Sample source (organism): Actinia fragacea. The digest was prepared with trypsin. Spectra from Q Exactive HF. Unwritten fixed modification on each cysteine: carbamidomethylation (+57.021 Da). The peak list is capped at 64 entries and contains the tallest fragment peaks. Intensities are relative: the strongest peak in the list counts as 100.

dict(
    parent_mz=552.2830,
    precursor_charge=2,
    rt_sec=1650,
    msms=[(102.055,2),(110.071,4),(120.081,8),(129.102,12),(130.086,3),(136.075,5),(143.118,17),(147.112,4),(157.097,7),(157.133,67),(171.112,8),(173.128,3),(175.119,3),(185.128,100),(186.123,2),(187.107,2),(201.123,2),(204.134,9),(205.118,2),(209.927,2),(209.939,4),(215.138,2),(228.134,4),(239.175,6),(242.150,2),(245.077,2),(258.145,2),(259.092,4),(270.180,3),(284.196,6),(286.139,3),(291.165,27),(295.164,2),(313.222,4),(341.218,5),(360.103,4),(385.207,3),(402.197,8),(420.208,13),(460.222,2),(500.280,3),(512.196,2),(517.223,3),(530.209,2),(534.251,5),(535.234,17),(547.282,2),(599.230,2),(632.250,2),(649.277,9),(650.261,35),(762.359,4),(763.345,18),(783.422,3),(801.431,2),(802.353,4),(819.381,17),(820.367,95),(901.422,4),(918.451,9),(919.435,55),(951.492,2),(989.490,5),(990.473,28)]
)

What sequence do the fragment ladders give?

The precursor has m/z 552.2830 and charge 2+, which gives a neutral mass of 1102.551 Da.

Stepping through the y ions from the C-terminus, beginning from water plus a proton (19.018):
y1 147.112: +128.094 = K
y2 204.134: +57.022 = G
y3 291.165: +87.031 = S
y4 420.208: +129.043 = E
y5 535.234: +115.026 = a gap consistent with D
y6 650.261: +115.027 = D
y7 763.345: +113.084 = L/I
y8 820.367: +57.022 = G
y9 919.435: +99.068 = V
y10 990.473: +71.038 = A
From the final y ion to the full peptide (MH+): 113.09 = L/I

b ladder from the N-terminus, baseline proton = 1.007:
b2 185.128: +184.121 = a gap (could be A + L/I, in either order)
b3 284.196: +99.068 = V
b4 341.218: +57.022 = G

From these steps alone: LAVGLD[115.026]ESGK. Leu and Ile weigh the same, so both are written L.

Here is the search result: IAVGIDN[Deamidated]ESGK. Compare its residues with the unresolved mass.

115.026 = N[Deamidated] (calculated 115.027)
Peptide mass: 1102.551 Da (calculated).

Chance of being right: 0.98
Ion assignments: 147.112 (y1); 204.134 (y2); 291.165 (y3); 420.208 (y4); 535.234 (y5); 650.261 (y6); 763.345 (y7); 820.367 (y8); 919.435 (y9); 460.222 (y9^2); 990.473 (y10); 185.128 (b2); 284.196 (b3); 341.218 (b4); 129.102 (y1-H2O); 130.086 (y1-NH3); 186.123 (y2-H2O); 187.107 (y2-NH3); 402.197 (y4-H2O); 517.223 (y5-H2O); 632.250 (y6-H2O); 802.353 (y8-H2O); 901.422 (y9-H2O); 157.133 (a2); 313.222 (a4); 143.118 (internal AV-CO); 157.097 (internal VG); 171.112 (internal AV); 228.134 (internal AVG); 245.077 (internal N[Deamidated]E); 270.180 (internal VGI); 286.139 (internal GID); 360.103 (internal DN[Deamidated]E); 385.207 (internal VGID); 102.055 (imm E)